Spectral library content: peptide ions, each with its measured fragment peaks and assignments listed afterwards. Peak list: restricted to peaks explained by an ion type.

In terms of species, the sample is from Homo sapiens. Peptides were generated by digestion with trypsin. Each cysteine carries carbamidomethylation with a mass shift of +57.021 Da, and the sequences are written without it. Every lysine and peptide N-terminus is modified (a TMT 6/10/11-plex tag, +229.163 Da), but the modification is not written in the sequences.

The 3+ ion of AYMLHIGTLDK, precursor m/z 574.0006
104.053 / 11 imm M
110.072 / 999 imm H
223.155 / 51 internal LH-CO
230.170 / 175 tag ion
251.151 / 14 internal LH
273.212 / 14 a1
301.206 / 49 b1
376.276 / 221 y1
423.230 / 18 b5++
464.270 / 156 b2
491.302 / 120 y2
567.314 / 54 a3
595.311 / 471 b3
604.386 / 47 y3
680.397 / 76 a4
705.434 / 50 y4
708.396 / 527 b4
744.442 / 31 y5-H2O
762.456 / 226 y5
817.453 / 29 a5
845.458 / 43 b5
875.546 / 67 y6
Match probability: 99%

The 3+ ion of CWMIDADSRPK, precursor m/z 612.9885
104.053 / 59 imm M
230.170 / 682 tag ion
244.139 / 97 internal SR
358.733 / 379 y4++
376.276 / 230 y1
390.201 / 349 b1
473.329 / 999 y2
548.285 / 83 a2
576.278 / 234 b2
682.827 / 68 b9++
699.434 / 66 y4-NH3
707.323 / 301 b3
716.460 / 100 y4
935.431 / 399 b5
1121.493 / 130 b7
Match probability: 99%

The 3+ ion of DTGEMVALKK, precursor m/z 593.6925
230.170 / 999 tag ion
345.197 / 314 b1
376.276 / 474 y1
418.251 / 87 a2
632.311 / 460 b4
763.347 / 385 b5
862.424 / 95 b6
933.458 / 264 b7
Match probability: 99%

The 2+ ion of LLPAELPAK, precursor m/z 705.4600
230.170 / 999 tag ion
298.141 / 161 internal PAE
315.259 / 310 a1
343.254 / 799 b1
376.277 / 329 y1
428.344 / 89 a2
456.338 / 610 b2
544.366 / 727 y3
624.428 / 65 b4
657.449 / 89 y4
753.469 / 195 b5
866.557 / 65 b6
954.583 / 488 y7
Match probability: 99%

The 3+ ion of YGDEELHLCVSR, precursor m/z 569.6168
102.056 / 112 imm E
110.072 / 999 imm H
112.087 / 36 imm R-NH3
136.076 / 131 imm Y
158.091 / 32 y1-NH3
175.119 / 132 y1
223.155 / 43 internal LH-CO
230.171 / 276 tag ion
245.124 / 27 y2-NH3
251.151 / 48 internal LH
260.106 / 25 internal CV
262.149 / 26 y2
274.122 / 25 internal LC
361.219 / 34 y3
393.234 / 33 b1
521.249 / 339 y4
565.282 / 300 b3
634.333 / 413 y5
666.328 / 27 a4
694.323 / 259 b4
771.396 / 183 y6
795.373 / 120 a5
823.367 / 377 b5
884.478 / 31 y7
908.462 / 48 a6
936.453 / 176 b6
Match probability: 99%

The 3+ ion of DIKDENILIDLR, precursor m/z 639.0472
112.087 / 14 imm R-NH3
158.092 / 61 y1-NH3
175.119 / 198 y1
230.170 / 144 tag ion
271.176 / 48 y2-NH3
288.203 / 999 y2
345.197 / 101 b1
458.280 / 20 b2
465.787 / 56 b4++
530.307 / 14 b5++
587.327 / 115 b6++
643.871 / 68 b7++
700.415 / 21 b8++
814.468 / 43 b10++
985.561 / 28 y8
Match probability: 99%